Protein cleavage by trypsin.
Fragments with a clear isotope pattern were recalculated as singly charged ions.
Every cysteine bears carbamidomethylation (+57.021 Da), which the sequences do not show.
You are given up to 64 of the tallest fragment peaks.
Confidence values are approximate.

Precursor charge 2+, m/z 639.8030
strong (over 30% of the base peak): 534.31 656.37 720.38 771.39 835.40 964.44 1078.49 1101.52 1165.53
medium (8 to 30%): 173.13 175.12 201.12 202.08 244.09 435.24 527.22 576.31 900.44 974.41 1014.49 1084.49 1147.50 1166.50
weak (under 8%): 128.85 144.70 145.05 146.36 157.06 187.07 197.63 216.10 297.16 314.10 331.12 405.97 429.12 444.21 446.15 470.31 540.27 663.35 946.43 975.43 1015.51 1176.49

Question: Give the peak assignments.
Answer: 173.13 = a2, 175.12 = y1, 201.12 = b2, 202.08 = int SN, 216.10 = int NE-CO, 244.09 = int NE, 297.16 = b3-H2O, 435.24 = y3, 444.21 = b4, 470.31 = y4-CH4SO, 534.31 = y4, 656.37 = y6-CH4SO, 663.35 = y5, 720.38 = y6, 835.40 = y7, 900.44 = y8-CH4SO, 946.43 = y8-H2O, 964.44 = y8, 1014.49 = y9-CH4SO, 1078.49 = y9, 1101.52 = y10-CH4SO, 1147.50 = y10-H2O, 1165.53 = y10

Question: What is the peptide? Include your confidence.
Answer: ISNEDGEVM(ox)IR, 99%

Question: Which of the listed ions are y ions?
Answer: y1, y3, y4, y5, y6, y7, y8, y9 and y10.

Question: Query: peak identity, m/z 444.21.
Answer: The m/z 444.21 peak is b4, meaning the first 4 residues (ISNE), charge 1+.

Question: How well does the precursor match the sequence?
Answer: A theoretical m/z of 639.8034 puts the error at -0.6 ppm.